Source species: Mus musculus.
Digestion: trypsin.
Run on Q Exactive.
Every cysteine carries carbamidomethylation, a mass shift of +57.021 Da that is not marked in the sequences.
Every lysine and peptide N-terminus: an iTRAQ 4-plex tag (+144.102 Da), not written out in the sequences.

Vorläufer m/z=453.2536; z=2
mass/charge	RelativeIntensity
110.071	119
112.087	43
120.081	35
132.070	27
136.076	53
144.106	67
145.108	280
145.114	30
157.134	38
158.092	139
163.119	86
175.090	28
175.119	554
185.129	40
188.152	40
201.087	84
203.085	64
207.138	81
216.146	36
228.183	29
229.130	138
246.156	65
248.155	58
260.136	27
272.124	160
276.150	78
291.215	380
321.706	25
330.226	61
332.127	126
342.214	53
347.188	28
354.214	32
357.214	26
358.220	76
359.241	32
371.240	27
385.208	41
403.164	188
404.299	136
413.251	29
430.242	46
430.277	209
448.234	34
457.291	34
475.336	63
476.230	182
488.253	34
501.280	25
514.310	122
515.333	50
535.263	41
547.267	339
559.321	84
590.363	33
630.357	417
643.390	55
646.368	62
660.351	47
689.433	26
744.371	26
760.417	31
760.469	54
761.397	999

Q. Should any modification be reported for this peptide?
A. No, there is none to report.

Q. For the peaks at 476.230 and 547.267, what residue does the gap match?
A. Spacing 71.037 -> alanine (A), residue mass 71.037.

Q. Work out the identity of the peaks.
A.
y1	175.119
y2	246.156
y3	359.241
y4	430.277
y5	559.321
y6	630.357
b1	276.150
b2	347.188
b3	476.230
b4	547.267
b5	660.351
y1-NH3	158.092
y2-NH3	229.130
y3-NH3	342.214
y4-NH3	413.251
a1	248.155
a3	448.234
internal-AEA	272.124
internal-AEAI	385.208
immonium R-NH3	112.087
intact tag	145.108

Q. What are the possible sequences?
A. MAEAIAR, probability 98%

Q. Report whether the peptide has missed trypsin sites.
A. No site was missed.

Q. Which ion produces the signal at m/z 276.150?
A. Identity of m/z 276.150: b1 - the first residue (M), charge 1+.

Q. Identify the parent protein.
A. Pyrroline-5-carboxylate reductase 3 (Pycr3, Q9DCC4), residues 19 to 25.

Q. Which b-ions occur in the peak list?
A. b1, b2, b3, b4 and b5.